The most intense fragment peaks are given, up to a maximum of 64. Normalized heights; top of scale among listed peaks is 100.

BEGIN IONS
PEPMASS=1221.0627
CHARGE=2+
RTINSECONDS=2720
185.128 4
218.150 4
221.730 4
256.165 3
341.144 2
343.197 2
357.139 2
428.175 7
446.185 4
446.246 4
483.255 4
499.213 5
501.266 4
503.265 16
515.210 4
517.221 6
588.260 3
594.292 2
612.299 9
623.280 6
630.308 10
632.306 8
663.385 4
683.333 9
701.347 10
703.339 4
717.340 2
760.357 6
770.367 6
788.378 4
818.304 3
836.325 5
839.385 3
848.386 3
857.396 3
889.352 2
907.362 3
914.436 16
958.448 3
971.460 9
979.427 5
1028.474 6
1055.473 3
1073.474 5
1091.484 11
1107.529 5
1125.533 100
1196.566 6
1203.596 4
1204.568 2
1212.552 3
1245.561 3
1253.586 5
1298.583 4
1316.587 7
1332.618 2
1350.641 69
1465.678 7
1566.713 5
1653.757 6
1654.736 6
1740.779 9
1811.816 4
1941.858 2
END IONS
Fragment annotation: 185.128 b_2, 218.150 y_2, 256.165 b_3, 341.144 internal DPGA, 343.197 b_4, 446.246 y_4, 483.255 b_6-H2O, 501.266 b_6, 503.265 y_5, 612.299 b_7-H2O, 630.308 b_7, 632.306 y_6, 683.333 b_8-H2O, 701.347 b_8, 703.339 y_7, 760.357 y_8, 770.367 b_9-H2O, 788.378 b_9, 857.396 b_10-H2O, 914.436 y_10, 958.448 b_11-H2O, 971.460 y_11, 1028.474 y_12, 1073.474 b_12-H2O, 1091.484 b_12, 1107.529 y_13-H2O, 1125.533 y_13, 1196.566 y_14, 1212.552 parent-NH3++, 1245.561 b_14, 1253.586 y_15, 1298.583 b_15-H2O, 1316.587 b_15, 1332.618 y_16-H2O, 1350.641 y_16, 1465.678 y_17, 1566.713 y_18, 1653.757 y_19, 1740.779 y_20, 1811.816 y_21
Peptide: ALASGTEASSTDPGAPGGPGGAEGPMAK, firm
Calculated monoisotopic mass: 2440.1176 Da
Precursor mass error: -2.8 ppm
Backbone bonds with an ion: 22 of 27
Source protein: Ubiquitin-conjugating enzyme E2 S (UBE2S, Q16763)
Observed mass: 2440.111 Da

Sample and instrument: The biological material was derived from Homo sapiens. Conditions of this sample: strain: HEK293; material: cell lysate; extract: GFP-Trap affinity pull-down. Peptides were generated by digestion with trypsin. Mass spectrometer Q Exactive HF-X, fragmentation HCD.